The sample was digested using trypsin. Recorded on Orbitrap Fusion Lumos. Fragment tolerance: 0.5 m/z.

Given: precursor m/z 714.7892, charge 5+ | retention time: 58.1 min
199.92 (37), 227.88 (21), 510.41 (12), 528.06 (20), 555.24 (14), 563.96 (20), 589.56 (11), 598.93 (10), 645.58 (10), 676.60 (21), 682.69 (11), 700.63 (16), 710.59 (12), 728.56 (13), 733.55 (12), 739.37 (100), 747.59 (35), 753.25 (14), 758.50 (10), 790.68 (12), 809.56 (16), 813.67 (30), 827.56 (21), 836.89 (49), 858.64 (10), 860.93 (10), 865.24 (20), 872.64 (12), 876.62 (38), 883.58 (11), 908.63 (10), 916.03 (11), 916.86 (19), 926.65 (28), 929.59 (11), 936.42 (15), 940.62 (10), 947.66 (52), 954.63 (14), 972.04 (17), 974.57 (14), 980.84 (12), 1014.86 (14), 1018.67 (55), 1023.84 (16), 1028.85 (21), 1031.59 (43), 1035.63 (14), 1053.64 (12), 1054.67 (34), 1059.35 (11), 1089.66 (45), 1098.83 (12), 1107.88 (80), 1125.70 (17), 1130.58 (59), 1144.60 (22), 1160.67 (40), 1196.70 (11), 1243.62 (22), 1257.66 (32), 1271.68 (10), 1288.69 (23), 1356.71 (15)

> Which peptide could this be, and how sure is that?
ILSDVTHSTVFGVPASKSTQLLQAAAAEASLNKSK, probability 0.99

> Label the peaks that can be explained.
mz,ion
589.56,y5
676.60,y6 +S
747.59,y7 +A
876.62,y8 +E
947.66,y9 +A
1018.67,y10 +A
1089.66,y11 +A
1160.67,y12 +A
1288.69,y13 +Q
872.64,y17^2
916.03,y18^2 +S
1023.84,y20^2 +SK
1059.35,y21^2 +A
1107.88,y22^2 +P
954.63,b9
1053.64,b10 +V
1257.66,b12 +FG
1356.71,b13 +V
1028.85,b20^2
858.64,y8-H2O
929.59,y9-H2O
1098.83,y22-H2O^2
510.41,b5-H2O
1035.63,b10-H2O

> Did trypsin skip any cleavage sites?
n = 2; after K17 and K33.